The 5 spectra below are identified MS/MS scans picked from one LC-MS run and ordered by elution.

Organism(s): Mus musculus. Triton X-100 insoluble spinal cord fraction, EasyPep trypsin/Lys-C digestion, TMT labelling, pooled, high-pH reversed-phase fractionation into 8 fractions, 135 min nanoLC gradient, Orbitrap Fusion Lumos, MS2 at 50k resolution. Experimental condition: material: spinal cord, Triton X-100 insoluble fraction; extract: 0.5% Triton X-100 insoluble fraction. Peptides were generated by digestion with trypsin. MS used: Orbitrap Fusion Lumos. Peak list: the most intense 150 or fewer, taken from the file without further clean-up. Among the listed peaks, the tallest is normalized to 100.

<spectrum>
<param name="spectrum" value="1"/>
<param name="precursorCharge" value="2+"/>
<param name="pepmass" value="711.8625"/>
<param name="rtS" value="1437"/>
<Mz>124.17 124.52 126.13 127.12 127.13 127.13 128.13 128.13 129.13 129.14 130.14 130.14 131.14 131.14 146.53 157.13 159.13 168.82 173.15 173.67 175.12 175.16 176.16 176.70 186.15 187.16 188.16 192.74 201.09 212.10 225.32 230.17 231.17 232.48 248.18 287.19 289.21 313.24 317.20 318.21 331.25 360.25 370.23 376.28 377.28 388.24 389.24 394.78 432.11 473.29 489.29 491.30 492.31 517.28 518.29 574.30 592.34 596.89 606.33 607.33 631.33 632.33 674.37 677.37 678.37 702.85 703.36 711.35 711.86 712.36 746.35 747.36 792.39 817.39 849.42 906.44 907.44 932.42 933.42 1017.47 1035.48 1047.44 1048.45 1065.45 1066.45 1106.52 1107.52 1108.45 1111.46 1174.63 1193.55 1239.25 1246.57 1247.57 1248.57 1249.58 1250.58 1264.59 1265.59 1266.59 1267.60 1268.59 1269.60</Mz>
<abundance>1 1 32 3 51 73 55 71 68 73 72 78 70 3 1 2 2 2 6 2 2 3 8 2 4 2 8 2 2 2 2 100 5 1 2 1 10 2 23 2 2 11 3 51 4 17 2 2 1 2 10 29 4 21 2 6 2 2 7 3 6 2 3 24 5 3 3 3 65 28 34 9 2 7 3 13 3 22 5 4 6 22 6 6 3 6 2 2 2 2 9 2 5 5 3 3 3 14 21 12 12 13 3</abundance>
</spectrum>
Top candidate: [TMT6plex]-SAEGGDADDK[TMT6plex] - confident
Modified residues: a TMT 6/10/11-plex tag on the N-terminus and a TMT 6/10/11-plex tag on K10
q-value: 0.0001
Organism: Mus musculus
Neutral mass: 1421.710 Da
Peak assignments:
126.13: reporter ion
127.12: reporter ion
127.13: reporter ion
127.13: reporter ion
128.13: reporter ion
128.13: reporter ion
129.13: reporter ion
129.14: reporter ion
130.14: reporter ion
130.14: reporter ion
131.14: reporter ion
131.14: reporter ion
201.09: int. AE
230.17: intact tag
231.17: intact tag 13C
289.21: a1+
317.20: b1+
318.21: b1+ 13C
360.25: a2+
370.23: b2-H2O+
376.28: y1+
377.28: y1+ 13C
388.24: b2+
389.24: b2+ 13C
473.29: y2-H2O+
489.29: a3+
491.30: y2+
492.31: y2+ 13C
517.28: b3+
518.29: b3+ 13C
574.30: b4+
606.33: y3+
607.33: y3+ 13C
631.33: b5+
632.33: b5+ 13C
677.37: y4+
678.37: y4+ 13C
702.85: precursor-H2O++
703.36: precursor-H2O++ 13C
711.86: precursor++
712.36: precursor++ 13C
746.35: b6+
747.36: b6+ 13C
817.39: b7+
849.42: y6+
906.44: y7+
907.44: y7+ 13C
932.42: b8+
933.42: b8+ 13C
1017.47: y8-H2O+
1035.48: y8+
1047.44: b9+
1048.45: b9+ 13C
1106.52: y9+
1107.52: y9+ 13C

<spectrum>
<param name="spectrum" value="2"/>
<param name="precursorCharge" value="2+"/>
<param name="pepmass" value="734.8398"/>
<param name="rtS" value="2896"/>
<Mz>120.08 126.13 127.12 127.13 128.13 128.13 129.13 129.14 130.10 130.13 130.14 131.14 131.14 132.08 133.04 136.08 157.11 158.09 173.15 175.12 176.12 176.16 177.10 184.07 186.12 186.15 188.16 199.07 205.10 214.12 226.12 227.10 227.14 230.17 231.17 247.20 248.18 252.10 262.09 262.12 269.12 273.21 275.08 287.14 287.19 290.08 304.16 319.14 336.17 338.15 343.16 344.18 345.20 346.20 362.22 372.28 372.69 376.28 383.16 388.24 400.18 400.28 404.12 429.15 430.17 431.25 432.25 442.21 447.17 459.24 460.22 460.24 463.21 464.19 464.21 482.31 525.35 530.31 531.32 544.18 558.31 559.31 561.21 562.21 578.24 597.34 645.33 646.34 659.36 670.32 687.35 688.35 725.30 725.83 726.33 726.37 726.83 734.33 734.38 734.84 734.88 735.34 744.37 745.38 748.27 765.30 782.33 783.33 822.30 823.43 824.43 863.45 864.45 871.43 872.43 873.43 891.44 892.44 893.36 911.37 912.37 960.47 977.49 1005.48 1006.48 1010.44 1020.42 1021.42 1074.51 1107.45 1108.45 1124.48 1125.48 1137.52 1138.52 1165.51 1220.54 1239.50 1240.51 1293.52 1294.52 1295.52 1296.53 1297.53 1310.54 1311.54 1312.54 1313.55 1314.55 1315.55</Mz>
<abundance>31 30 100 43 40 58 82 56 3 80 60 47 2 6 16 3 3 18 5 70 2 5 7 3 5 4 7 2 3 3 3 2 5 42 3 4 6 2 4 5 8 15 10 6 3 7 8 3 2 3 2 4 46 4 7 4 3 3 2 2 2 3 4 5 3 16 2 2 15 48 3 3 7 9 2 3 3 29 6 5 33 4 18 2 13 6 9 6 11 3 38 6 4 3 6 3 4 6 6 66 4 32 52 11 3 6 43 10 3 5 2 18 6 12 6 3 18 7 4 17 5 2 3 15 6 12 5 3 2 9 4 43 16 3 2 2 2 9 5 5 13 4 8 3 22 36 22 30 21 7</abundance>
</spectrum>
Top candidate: [TMT6plex]-DNVEGFNC[Carbamidomethyl]ER - confident
Modified residues: a TMT 6/10/11-plex tag on the N-terminus and carbamidomethylation on C8
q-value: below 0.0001
Organism: Mus musculus
Neutral mass: 1467.665 Da
Peak assignments:
120.08: imm F
126.13: reporter ion
127.12: reporter ion
127.13: reporter ion
128.13: reporter ion
128.13: reporter ion
129.13: reporter ion
129.14: reporter ion
130.13: reporter ion
130.14: reporter ion
131.14: reporter ion
131.14: reporter ion
133.04: imm C(cam)
157.11: y1-H2O+
158.09: y1-NH3+
175.12: y1+
176.12: y1+ 13C
177.10: int. GF-CO
186.12: int. NV-CO
205.10: int. GF
214.12: int. NV
230.17: intact tag
231.17: intact tag 13C
262.09: int. C[Carbamidomethyl]E-CO
262.12: int. FN
275.08: int. NC[Carbamidomethyl]
287.14: y2-NH3+
290.08: int. C[Carbamidomethyl]E
304.16: y2+
319.14: int. GFN
343.16: int. NVE
345.20: b1+
346.20: b1+ 13C
383.16: y6-NH3++
400.18: int. NVEG
404.12: int. NC[Carbamidomethyl]E
431.25: a2+
432.25: a2+ 13C
442.21: b2-NH3+
447.17: y3-NH3+
459.24: b2+
460.24: b2+ 13C
464.19: y3+
530.31: a3+
531.32: a3+ 13C
558.31: b3+
559.31: b3+ 13C
561.21: y4-NH3+
562.21: y4-NH3+ 13C
578.24: y4+
659.36: a4+
670.32: b4-NH3+
687.35: b4+
688.35: b4+ 13C
725.30: y5+
725.83: precursor-H2O++
726.33: precursor-NH3++
726.37: b5-H2O+
726.83: precursor-NH3++ 13C
734.84: precursor++
735.34: precursor++ 13C
744.37: b5+
745.38: b5+ 13C
765.30: y6-NH3+
782.33: y6+
783.33: y6+ 13C
863.45: a6+
864.45: a6+ 13C
891.44: b6+
892.44: b6+ 13C
893.36: y7-H2O+
911.37: y7+
912.37: y7+ 13C
977.49: a7+
1005.48: b7+
1006.48: b7+ 13C
1010.44: y8+
1107.45: y9-NH3+
1108.45: y9-NH3+ 13C
1124.48: y9+
1125.48: y9+ 13C
1137.52: a8+
1138.52: a8+ 13C
1165.51: b8+

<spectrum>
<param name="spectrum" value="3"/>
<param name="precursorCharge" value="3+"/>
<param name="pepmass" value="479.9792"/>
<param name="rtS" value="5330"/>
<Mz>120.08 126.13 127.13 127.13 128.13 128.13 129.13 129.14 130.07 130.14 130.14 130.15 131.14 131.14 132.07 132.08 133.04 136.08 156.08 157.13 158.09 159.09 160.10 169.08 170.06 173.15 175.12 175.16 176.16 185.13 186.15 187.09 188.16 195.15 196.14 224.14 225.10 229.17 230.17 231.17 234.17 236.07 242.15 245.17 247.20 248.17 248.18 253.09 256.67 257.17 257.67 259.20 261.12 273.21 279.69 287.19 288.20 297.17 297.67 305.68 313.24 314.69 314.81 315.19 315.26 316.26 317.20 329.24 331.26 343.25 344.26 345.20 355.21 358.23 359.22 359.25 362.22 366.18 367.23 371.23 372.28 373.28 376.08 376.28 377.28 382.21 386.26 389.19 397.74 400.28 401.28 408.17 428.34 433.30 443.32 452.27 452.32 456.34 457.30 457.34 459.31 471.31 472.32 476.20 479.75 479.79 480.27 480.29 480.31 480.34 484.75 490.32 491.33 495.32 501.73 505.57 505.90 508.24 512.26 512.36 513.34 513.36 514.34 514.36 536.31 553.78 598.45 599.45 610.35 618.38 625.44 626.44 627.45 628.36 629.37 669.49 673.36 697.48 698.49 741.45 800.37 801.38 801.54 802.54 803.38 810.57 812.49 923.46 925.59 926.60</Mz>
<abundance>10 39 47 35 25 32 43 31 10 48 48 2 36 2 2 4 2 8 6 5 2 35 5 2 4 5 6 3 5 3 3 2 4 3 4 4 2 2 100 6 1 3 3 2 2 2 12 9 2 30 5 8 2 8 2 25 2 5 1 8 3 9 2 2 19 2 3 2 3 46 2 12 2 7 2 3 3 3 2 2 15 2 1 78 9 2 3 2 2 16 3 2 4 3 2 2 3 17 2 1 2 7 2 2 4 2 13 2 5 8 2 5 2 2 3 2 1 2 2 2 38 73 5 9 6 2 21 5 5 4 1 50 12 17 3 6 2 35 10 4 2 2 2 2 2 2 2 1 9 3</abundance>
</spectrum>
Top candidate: [TMT6plex]-LIGLALDHK[TMT6plex] - confident
Modified residues: a TMT 6/10/11-plex tag on the N-terminus and a TMT 6/10/11-plex tag on K9
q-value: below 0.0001
Organism: Mus musculus
Neutral mass: 1436.916 Da
Peak assignments:
126.13: reporter ion
127.13: reporter ion
127.13: reporter ion
128.13: reporter ion
128.13: reporter ion
129.13: reporter ion
129.14: reporter ion
130.14: reporter ion
130.14: reporter ion
130.15: reporter ion
131.14: reporter ion
131.14: reporter ion
157.13: int. LA-CO
185.13: int. LA
225.10: int. DH-CO
230.17: intact tag
231.17: intact tag 13C
242.15: int. GLA
253.09: int. DH
257.17: y2++
257.67: y2++ 13C
305.68: y3-H2O++
314.69: y3++
315.19: y3++ 13C
315.26: a1+
316.26: a1+ 13C
343.25: b1+
344.26: b1+ 13C
359.25: y1-NH3+
362.22: y4-H2O++
366.18: int. LDH
371.23: y4++
376.28: y1+
377.28: y1+ 13C
397.74: y5-H2O++
428.34: a2+
456.34: b2+
457.34: b2+ 13C
495.32: y2-H2O+
513.34: y2+
513.36: b3+
514.34: y2+ 13C
514.36: b3+ 13C
598.45: a4+
599.45: a4+ 13C
610.35: y3-H2O+
626.44: b4+
627.45: b4+ 13C
628.36: y3+
629.37: y3+ 13C
669.49: a5+
697.48: b5+
698.49: b5+ 13C
741.45: y4+
810.57: b6+
812.49: y5+
925.59: b7+
926.60: b7+ 13C

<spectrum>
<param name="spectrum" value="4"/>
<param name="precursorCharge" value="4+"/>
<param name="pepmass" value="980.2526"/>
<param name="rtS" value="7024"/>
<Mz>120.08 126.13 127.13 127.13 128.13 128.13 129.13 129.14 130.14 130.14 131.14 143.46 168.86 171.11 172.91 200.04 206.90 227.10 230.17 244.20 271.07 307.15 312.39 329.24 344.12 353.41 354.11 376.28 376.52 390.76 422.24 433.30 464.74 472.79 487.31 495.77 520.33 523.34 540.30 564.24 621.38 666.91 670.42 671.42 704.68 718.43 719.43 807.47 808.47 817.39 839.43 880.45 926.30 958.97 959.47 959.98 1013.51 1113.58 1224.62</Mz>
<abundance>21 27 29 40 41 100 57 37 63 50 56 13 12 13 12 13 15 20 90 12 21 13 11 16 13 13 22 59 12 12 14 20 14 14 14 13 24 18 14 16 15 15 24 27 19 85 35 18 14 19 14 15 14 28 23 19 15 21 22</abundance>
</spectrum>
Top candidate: [TMT6plex]-VASFC[Carbamidomethyl]TLTDLQHGQELEGAPELSLC[Carbamidomethyl]VDPTSGK[TMT6plex] - fairly confident
Modified residues: a TMT 6/10/11-plex tag on the N-terminus, carbamidomethylation on C5, carbamidomethylation on C25 and a TMT 6/10/11-plex tag on K32
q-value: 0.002
Organism: Mus musculus
Neutral mass: 3916.981 Da
Peak assignments:
120.08: imm F
126.13: reporter ion
127.13: reporter ion
127.13: reporter ion
128.13: reporter ion
128.13: reporter ion
129.13: reporter ion
129.14: reporter ion
130.14: reporter ion
130.14: reporter ion
131.14: reporter ion
230.17: intact tag
329.24: b1+
376.28: y1+
433.30: y2+
487.31: b3+
520.33: y3+
540.30: int. PELSL
621.38: y4+
718.43: y5+
719.43: y5+ 13C
880.45: y15++
958.97: b15++
959.47: b15++ 13C
959.98: b15++ 13C2
1224.62: b9+

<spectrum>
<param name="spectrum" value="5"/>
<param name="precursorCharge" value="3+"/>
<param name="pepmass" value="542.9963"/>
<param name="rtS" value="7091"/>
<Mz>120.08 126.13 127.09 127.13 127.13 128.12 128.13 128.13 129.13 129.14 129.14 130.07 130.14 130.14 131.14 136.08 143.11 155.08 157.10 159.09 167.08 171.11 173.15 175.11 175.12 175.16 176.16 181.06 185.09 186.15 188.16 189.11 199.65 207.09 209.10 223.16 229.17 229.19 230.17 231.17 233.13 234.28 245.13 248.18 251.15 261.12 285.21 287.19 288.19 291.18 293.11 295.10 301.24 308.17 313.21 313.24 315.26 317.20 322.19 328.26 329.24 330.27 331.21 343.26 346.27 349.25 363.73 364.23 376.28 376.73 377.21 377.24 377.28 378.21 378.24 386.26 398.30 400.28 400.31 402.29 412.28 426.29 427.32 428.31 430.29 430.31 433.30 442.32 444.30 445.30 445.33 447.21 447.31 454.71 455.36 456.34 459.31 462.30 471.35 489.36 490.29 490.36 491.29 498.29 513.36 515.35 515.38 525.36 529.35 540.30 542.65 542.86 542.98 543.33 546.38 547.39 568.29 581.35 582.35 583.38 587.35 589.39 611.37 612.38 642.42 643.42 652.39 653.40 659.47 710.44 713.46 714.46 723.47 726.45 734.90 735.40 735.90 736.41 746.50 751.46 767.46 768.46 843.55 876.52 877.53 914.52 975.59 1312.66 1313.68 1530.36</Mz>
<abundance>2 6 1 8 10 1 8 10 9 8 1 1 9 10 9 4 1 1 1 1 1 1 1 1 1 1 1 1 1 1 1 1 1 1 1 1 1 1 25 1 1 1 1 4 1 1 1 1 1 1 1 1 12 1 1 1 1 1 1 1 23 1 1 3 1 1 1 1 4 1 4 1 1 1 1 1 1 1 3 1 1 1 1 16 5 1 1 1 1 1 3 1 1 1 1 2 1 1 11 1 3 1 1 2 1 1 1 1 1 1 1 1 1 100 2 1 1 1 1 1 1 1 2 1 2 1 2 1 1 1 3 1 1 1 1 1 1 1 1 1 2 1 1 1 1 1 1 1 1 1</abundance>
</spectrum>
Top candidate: [TMT6plex]-LLWAYVAHLGVR - fairly confident
Modified residues: a TMT 6/10/11-plex tag on the N-terminus
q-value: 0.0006
Neutral mass: 1625.967 Da
Peak assignments:
126.13: reporter ion
127.13: reporter ion
127.13: reporter ion
128.12: reporter ion
128.13: reporter ion
128.13: reporter ion
129.13: reporter ion
129.14: reporter ion
129.14: reporter ion
130.14: reporter ion
130.14: reporter ion
131.14: reporter ion
136.08: imm Y
159.09: imm W
175.12: y1+
230.17: intact tag
231.17: intact tag 13C
291.18: y5++
315.26: a1+
331.21: y3+
343.26: b1+
444.30: y4+
445.30: y4+ 13C
456.34: b2+
581.35: y5+
582.35: y5+ 13C
642.42: b3+
643.42: b3+ 13C
652.39: y6+
653.40: y6+ 13C
713.46: b4+
714.46: b4+ 13C
751.46: y7+
876.52: b5+
877.53: b5+ 13C
914.52: y8+
975.59: b6+